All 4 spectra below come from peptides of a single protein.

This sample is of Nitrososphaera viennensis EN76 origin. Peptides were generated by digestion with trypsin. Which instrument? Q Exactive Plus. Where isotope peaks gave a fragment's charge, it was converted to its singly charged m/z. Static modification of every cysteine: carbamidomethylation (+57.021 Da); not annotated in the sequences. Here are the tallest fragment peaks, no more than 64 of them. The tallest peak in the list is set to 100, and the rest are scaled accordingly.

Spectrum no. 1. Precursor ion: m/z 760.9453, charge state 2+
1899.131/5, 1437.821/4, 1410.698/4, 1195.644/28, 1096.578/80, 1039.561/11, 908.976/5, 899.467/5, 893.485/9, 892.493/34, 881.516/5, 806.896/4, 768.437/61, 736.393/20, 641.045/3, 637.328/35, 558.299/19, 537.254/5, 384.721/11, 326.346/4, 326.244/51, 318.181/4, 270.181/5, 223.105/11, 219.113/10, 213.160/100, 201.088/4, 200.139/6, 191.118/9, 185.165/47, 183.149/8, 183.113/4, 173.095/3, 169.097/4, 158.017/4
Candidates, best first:
* VILVGFGVVGQSFAK	99%
Assignments: 637.328 = y(6) | 736.393 = y(7) | 892.493 = y(9) | 1039.561 = y(10) | 1096.578 = y(11) | 1195.644 = y(12) | 213.160 = b(2) | 326.244 = b(3) | 200.139 = y(2)-18 | 185.165 = a(2) | 191.118 = int FA-28 | 219.113 = int FA | 270.181 = int LVG

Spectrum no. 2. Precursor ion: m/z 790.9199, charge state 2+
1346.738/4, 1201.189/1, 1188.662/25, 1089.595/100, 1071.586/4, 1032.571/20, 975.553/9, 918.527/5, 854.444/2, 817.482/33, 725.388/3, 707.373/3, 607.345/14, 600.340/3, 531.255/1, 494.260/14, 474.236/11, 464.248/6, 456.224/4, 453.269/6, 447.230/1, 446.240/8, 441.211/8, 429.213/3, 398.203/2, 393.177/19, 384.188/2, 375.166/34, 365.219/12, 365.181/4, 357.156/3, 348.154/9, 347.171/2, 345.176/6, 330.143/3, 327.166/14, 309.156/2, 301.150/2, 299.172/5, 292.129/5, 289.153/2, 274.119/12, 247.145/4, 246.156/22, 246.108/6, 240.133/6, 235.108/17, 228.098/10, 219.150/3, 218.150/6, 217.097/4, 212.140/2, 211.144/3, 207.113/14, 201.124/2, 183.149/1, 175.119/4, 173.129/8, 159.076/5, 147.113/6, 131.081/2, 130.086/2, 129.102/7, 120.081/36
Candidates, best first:
* FSGTVGGGTPILEFAK	99%
Assignments: 147.113 = y(1) | 218.150 = y(2) | 365.219 = y(3) | 494.260 = y(4) | 607.345 = y(5) | 817.482 = y(7) | 918.527 = y(8) | 975.553 = y(9) | 1032.571 = y(10) | 1089.595 = y(11) | 1188.662 = y(12) | 1346.738 = y(14) | 235.108 = b(2) | 292.129 = b(3) | 393.177 = b(4) | 129.102 = y(1)-18 | 130.086 = y(1)-17 | 201.124 = y(2)-17 | 1071.586 = y(11)-18 | 217.097 = b(2)-18 | 274.119 = b(3)-18 | 375.166 = b(4)-18 | 474.236 = b(5)-18 | 531.255 = b(6)-18 | 207.113 = a(2) | 365.181 = a(4) | 131.081 = int GT-28 | 159.076 = int GT | 183.149 = int PI-28 | 211.144 = int PI | 228.098 = int SGT-18 | 246.108 = int SGT | 330.143 = int EFA-18 | 345.176 = int SGTV | 348.154 = int EFA | 453.269 = int PILE | 600.340 = int PILEF | 120.081 = immonium F

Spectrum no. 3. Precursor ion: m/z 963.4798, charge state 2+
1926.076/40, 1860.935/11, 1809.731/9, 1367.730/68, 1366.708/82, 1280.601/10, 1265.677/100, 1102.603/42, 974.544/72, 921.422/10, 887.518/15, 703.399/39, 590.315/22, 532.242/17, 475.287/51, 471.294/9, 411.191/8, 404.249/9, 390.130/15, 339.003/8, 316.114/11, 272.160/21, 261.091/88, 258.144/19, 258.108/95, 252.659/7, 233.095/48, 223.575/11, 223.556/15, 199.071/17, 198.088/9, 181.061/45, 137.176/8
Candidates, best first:
* MEEGLTYQSALLDAKEK	99%
Assignments: 404.249 = y(3) | 475.287 = y(4) | 590.315 = y(5) | 703.399 = y(6) | 887.518 = y(8) | 974.544 = y(9) | 1102.603 = y(10) | 1265.677 = y(11) | 1366.708 = y(12) | 261.091 = b(2) | 390.130 = b(3) | 258.144 = y(2)-18 | 233.095 = a(2) | 272.160 = int GLT | 316.114 = int EEG

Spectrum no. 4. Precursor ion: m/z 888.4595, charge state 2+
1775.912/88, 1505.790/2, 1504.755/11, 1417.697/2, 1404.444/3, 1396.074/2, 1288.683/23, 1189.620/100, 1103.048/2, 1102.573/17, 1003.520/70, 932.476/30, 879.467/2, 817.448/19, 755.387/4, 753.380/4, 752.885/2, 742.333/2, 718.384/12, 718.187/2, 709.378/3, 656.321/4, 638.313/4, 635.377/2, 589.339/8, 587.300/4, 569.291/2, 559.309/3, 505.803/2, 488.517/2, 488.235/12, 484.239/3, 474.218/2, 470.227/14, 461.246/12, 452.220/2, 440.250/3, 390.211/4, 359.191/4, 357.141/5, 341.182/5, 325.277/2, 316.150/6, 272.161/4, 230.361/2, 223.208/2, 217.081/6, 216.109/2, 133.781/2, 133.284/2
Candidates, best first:
* TGISEVSVADVEKAQSR	99%
Assignments: 390.211 = y(3) | 461.246 = y(4) | 589.339 = y(5) | 718.384 = y(6) | 817.448 = y(7) | 932.476 = y(8) | 1003.520 = y(9) | 1102.573 = y(10) | 1189.620 = y(11) | 1288.683 = y(12) | 1504.755 = y(14) | 752.885 = y(14)^2+ | 272.161 = b(3) | 359.191 = b(4) | 488.235 = b(5) | 587.300 = b(6) | 341.182 = b(4)-18 | 470.227 = b(5)-18 | 569.291 = b(6)-18 | 656.321 = b(7)-18 | 755.387 = b(8)-18 | 559.309 = a(6) | 1775.912 = prec | 217.081 = int SE | 316.150 = int SEV | 753.380 = y(14)^2+ isotope

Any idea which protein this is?
Homoserine dehydrogenase (hom, A0A060HGK4).

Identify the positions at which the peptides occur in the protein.
VILVGFGVVGQSFAK (3-17), FSGTVGGGTPILEFAK (147-162), MEEGLTYQSALLDAKEK (188-204), TGISEVSVADVEKAQSR (244-260).

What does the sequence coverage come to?
19%, that is 65 of 337 residues.